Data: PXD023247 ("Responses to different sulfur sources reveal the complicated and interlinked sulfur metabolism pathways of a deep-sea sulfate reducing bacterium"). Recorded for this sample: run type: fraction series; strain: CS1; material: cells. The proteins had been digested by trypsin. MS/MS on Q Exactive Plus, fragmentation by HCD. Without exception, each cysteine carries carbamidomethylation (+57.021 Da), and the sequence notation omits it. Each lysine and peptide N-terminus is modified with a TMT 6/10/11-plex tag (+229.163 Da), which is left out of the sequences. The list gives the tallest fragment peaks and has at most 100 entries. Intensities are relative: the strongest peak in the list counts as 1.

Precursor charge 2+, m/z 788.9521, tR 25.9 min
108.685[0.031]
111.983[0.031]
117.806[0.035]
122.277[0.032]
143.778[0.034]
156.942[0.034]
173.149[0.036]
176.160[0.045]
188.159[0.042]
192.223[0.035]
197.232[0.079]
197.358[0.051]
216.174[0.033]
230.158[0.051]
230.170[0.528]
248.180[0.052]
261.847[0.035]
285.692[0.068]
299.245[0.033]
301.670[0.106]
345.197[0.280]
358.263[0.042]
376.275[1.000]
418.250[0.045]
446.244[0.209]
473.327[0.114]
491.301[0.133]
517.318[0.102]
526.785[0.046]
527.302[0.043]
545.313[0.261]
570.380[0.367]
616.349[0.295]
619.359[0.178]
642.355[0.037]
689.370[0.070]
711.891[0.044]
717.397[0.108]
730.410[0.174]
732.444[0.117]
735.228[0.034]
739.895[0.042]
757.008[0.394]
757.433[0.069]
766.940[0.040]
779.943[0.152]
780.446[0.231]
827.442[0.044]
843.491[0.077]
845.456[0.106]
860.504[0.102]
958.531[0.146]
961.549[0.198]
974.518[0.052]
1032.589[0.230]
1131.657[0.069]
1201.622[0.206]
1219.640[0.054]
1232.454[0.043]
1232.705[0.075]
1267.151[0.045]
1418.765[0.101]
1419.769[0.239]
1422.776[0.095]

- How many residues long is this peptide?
  The peptide has 10 residues.

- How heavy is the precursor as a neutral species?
  1575.890 Da, obtained as 2 × (m/z − 1.00728).

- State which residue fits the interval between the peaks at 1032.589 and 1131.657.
  Difference 99.068, in line with valine (V) (residue mass 99.068).

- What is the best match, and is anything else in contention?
  1) DTVATQLQDK | 99%

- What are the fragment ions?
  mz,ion
230.170,whole tag
345.197,b1+
358.263,y1-H2O+
376.275,y1+
418.250,a2+
446.244,b2+
491.301,y2+
517.318,a3+
527.302,b3-H2O+
545.313,b3+
616.349,b4+
619.359,y3+
717.397,b5+
732.444,y4+
779.943,precursor-H2O++
780.446,precursor-H2O++ iso1
827.442,b6-H2O+
845.456,b6+
860.504,y5+
958.531,b7+
961.549,y6+
1032.589,y7+
1131.657,y8+
1201.622,b9+
1232.705,y9+